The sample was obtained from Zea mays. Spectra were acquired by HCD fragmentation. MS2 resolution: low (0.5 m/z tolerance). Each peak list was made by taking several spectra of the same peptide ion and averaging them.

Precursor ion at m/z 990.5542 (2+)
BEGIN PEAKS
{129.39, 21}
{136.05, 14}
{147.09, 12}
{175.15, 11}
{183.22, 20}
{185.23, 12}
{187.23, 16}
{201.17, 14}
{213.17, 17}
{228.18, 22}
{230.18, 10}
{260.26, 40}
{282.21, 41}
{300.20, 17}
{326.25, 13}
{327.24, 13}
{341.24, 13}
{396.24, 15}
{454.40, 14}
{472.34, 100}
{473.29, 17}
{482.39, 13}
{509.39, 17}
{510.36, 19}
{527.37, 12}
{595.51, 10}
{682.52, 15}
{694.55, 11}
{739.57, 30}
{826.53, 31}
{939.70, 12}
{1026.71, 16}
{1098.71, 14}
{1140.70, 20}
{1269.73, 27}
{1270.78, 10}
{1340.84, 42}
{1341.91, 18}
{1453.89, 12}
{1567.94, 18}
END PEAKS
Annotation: y1 = 147.09 | b2-H2O = 183.22 | b2 = 201.17 | y2 = 260.26 | b3-H2O = 282.21 | b3 = 300.20 | y4-H2O = 454.40 | y4 = 472.34 | y4 M+1 = 473.29 | b5-H2O = 509.39 | b5-NH3 = 510.36 | b5 = 527.37 | y6 = 682.52 | b7-NH3 = 694.55 | y7 = 739.57 | y8 = 826.53 | y9 = 939.70 | y10 = 1026.71 | y11 = 1140.70 | y12 = 1269.73 | y12 M+1 = 1270.78 | y13 = 1340.84 | y13 M+1 = 1341.91 | y14 = 1453.89 | y15 = 1567.94
Peptide candidates:
#1 LSVLNLAENSLSGPIPDLK: 99%
Modified residues: none | Chemical formula: C88H150N22O29 | Monoisotopic mass: 1979.0939 Da | Share of listed intensity explained: 73% | Stretches of unproven order: L1-S2, P14-I15, P16-D17